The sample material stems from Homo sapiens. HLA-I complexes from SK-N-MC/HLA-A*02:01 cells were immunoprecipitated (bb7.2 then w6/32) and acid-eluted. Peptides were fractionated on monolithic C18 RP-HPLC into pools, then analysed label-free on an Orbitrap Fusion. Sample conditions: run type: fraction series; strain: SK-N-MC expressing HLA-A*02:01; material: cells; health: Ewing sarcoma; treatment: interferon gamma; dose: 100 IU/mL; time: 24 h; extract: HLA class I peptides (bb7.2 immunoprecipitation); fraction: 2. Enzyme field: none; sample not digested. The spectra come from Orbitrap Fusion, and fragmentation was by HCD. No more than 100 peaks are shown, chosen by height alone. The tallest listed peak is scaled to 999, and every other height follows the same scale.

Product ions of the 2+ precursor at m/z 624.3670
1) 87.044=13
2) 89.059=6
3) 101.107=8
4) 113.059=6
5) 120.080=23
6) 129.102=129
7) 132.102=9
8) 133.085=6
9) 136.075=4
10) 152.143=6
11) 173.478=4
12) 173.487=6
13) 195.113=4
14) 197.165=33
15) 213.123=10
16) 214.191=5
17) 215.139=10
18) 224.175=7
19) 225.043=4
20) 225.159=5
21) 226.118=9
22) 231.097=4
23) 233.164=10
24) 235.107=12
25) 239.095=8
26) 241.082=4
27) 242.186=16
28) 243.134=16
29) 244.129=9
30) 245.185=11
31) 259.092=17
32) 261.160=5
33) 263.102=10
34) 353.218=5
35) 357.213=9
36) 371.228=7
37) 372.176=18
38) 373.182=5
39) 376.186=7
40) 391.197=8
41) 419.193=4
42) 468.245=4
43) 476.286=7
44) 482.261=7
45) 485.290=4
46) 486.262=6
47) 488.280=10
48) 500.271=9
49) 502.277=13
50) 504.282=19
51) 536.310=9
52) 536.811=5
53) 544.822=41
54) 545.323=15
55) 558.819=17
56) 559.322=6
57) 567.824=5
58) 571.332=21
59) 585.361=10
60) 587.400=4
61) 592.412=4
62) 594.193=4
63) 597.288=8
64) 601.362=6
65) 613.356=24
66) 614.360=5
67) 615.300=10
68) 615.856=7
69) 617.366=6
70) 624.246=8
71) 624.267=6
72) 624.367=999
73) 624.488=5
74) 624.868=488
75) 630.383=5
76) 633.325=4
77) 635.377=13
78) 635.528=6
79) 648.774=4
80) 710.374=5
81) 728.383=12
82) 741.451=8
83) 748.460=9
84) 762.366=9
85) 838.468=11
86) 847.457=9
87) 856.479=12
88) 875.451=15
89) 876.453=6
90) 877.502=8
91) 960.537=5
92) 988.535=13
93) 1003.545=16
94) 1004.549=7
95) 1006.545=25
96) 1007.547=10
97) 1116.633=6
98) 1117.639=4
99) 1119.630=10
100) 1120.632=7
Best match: KIEEIKDFLL (near certain)
Mods: none | Share of listed intensity explained: 76% | Cleavages seen: 9 of 9 | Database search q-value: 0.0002 | Protein: Large ribosomal subunit protein eL38 (RPL38, P63173) | Residues: 4-13 | Precursor neutral mass: 1246.719 Da | Stretches of unproven order: none
Peak identities: 132.102 y1+, 245.185 y2+, 635.377 y5+, 748.460 y6+, 877.502 y7+, 1006.545 y8+, 1119.630 y9+, 242.186 b2+, 371.228 b3+, 500.271 b4+, 613.356 b5+, 741.451 b6+, 856.479 b7+, 1003.545 b8+, 502.277 b8++, 1116.633 b9+, 558.819 b9++, 617.366 y5-H2O+, 988.535 y8-H2O+, 224.175 b2-H2O+, 225.159 b2-NH3+, 353.218 b3-H2O+, 482.261 b4-H2O+, 838.468 b7-H2O+, 101.107 a1+, 214.191 a2+, 585.361 a5+, 615.856 precursor-NH3++, 624.367 precursor++, 357.213 IKD internal, 372.176 IEE internal, 376.186 DFL internal, 391.197 KDF internal, 504.282 IKDF internal, 120.080 imm F, 373.182 IEE internal isotope, 559.322 b9++ isotope, 614.360 b5+ isotope, 624.868 precursor++ isotope, 1004.549 b8+ isotope, 1007.547 y8+ isotope, 1117.639 b9+ isotope, 1120.632 y9+ isotope